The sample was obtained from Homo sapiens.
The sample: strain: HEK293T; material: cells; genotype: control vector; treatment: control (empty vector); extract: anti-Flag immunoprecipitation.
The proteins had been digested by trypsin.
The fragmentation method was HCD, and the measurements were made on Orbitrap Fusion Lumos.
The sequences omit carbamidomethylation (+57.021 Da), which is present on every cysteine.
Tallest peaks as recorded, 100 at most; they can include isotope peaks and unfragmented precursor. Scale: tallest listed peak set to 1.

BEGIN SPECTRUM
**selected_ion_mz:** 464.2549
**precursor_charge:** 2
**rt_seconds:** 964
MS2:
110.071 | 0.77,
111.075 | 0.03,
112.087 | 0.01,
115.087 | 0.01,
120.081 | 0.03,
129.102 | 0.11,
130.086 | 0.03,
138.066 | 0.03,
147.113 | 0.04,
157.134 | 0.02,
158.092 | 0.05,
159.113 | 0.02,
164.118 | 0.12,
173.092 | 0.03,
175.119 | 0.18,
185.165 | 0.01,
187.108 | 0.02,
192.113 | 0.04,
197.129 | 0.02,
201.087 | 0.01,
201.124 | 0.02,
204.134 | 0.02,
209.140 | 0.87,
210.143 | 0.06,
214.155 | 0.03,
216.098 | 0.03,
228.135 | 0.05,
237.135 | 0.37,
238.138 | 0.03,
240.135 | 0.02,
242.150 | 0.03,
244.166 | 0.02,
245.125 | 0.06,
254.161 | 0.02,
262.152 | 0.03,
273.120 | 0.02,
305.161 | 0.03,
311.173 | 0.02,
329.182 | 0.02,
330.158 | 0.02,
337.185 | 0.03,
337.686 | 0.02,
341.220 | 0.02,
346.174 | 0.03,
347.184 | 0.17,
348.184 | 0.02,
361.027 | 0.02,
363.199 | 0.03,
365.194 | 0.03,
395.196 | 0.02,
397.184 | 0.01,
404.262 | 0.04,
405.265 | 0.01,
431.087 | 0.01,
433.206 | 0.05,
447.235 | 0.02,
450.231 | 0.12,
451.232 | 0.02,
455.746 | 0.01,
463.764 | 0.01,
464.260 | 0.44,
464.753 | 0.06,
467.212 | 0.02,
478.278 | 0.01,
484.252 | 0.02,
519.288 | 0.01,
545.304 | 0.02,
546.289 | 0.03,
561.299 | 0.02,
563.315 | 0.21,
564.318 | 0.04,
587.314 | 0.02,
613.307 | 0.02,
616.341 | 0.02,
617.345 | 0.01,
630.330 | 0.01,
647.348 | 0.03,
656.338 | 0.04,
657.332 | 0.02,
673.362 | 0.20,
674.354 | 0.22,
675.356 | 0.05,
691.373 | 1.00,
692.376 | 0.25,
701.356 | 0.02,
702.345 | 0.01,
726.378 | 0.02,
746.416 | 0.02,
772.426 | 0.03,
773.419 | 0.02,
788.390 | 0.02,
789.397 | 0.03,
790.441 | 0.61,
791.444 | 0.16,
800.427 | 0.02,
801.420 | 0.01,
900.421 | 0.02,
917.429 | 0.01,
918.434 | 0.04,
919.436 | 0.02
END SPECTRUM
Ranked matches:
* HVQLSTSR 99%
PTMs: none; Calculated monoisotopic mass: 926.4934 Da; Precursor error: +2.0 ppm; Explained intensity: 76%; Cleavages seen: 7 of 7; Precursor neutral mass: 926.495 Da; Specificity: one end was not made by the enzyme
Annotation: 110.071 imm(H), 111.075 imm(H) isotope, 112.087 imm(R-NH3), 158.092 y1-NH3+, 175.119 y1+, 201.124 internal-LS, 209.140 a2+, 210.143 a2+ isotope, 214.155 internal-QL-CO, 228.135 internal-VQ, 237.135 b2+, 238.138 b2+ isotope, 242.150 internal-QL, 245.125 y2-NH3+, 262.152 y2+, 311.173 internal-QLS-H2O, 329.182 internal-QLS, 337.185 y6-H2O++, 337.686 y6-H2O++ isotope, 341.220 internal-VQL, 346.174 y3-NH3+, 347.184 b3-H2O+, 348.184 b3-H2O+ isotope, 363.199 y3+, 365.194 b3+, 433.206 y4-NH3+, 450.231 y4+, 451.232 y4+ isotope, 455.746 p-NH3++, 478.278 b4+, 545.304 y5-H2O+, 546.289 y5-NH3+, 563.315 y5+, 564.318 y5+ isotope, 673.362 y6-H2O+, 674.354 y6-NH3+, 675.356 y6-NH3+ isotope, 691.373 y6+, 692.376 y6+ isotope, 772.426 y7-H2O+, 773.419 y7-NH3+, 790.441 y7+, 791.444 y7+ isotope